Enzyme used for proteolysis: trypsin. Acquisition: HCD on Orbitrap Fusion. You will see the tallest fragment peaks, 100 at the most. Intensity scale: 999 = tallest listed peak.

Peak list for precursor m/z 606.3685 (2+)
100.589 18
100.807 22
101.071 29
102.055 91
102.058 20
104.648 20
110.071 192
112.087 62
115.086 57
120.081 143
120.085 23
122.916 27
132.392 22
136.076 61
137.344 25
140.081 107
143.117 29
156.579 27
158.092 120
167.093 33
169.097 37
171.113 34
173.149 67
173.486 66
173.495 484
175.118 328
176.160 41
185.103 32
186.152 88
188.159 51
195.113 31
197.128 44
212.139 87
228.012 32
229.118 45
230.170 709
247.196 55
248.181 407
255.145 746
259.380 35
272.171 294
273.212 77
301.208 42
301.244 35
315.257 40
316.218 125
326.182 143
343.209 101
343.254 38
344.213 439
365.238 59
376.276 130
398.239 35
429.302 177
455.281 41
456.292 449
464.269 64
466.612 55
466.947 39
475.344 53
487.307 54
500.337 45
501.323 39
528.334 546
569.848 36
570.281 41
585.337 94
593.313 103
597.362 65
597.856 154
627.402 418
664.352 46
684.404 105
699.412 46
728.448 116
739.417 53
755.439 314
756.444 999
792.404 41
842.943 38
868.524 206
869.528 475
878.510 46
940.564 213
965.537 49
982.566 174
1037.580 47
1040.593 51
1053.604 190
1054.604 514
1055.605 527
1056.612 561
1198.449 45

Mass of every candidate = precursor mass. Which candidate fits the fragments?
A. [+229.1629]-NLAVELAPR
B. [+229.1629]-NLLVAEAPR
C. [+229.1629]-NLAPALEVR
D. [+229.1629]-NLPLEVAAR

Answer: A
Matched b and y fragment ions: 14 for A, 8 for B, 6 for C and 4 for D.

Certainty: 99%
Annotation: 756.44 b5, 255.15 y2-NH3, 230.17 intact tag, 528.33 b3, 869.53 b6, 456.29 y4, 344.21 b1, 627.40 b4, 175.12 y1, 755.44 y7, 272.17 y2, 940.56 b7, 868.52 y8, 429.30 a2, 597.86 prec-NH3²⁺, 326.18 y3-NH3, 316.22 a1, 158.09 y1-NH3, 728.45 a5, 684.40 y6, 343.21 y3, 585.34 y5, 102.06 imm. E, 597.36 prec-H2O²⁺, 112.09 imm. R-NH3, 739.42 b5-NH3, 500.34 a3, 229.12 int VE, 169.10 int AP, 171.11 int AV, 143.12 int AV-CO